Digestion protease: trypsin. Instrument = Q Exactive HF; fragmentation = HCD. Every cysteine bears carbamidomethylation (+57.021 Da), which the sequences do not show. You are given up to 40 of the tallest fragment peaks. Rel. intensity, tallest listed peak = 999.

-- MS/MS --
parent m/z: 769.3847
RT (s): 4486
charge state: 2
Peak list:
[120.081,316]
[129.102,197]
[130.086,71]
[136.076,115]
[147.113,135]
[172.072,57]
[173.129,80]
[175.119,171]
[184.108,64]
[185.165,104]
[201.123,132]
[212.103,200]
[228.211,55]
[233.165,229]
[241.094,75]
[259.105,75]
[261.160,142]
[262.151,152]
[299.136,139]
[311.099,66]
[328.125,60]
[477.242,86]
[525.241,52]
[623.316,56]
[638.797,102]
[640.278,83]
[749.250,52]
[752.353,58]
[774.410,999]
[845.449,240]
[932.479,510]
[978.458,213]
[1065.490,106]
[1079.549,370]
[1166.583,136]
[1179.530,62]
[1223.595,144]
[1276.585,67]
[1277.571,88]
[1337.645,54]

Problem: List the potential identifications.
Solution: LSNGSFSAPSLTNSR
Probability correct: 99%

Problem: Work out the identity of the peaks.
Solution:
y1 +R: 175.119
y2 +S: 262.151
y4 +TN: 477.242
y7 +PSL: 774.410
y8 +A: 845.449
y9 +S: 932.479
y10 +F: 1079.549
y11 +S: 1166.583
y12 +G: 1223.595
y13 +N: 1337.645
b2 +LS: 201.123
a2: 173.129
internal NG: 172.072
internal SNG-H2O: 241.094
internal SNG: 259.105
immonium F: 120.081

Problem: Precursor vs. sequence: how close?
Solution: Compared with the calculated m/z (769.3839), the error amounts to +1.0 ppm.

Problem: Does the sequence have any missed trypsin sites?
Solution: Zero.

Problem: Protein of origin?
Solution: Serine/threonine-protein kinase D3 (PRKD3, O94806), residues 40 to 54.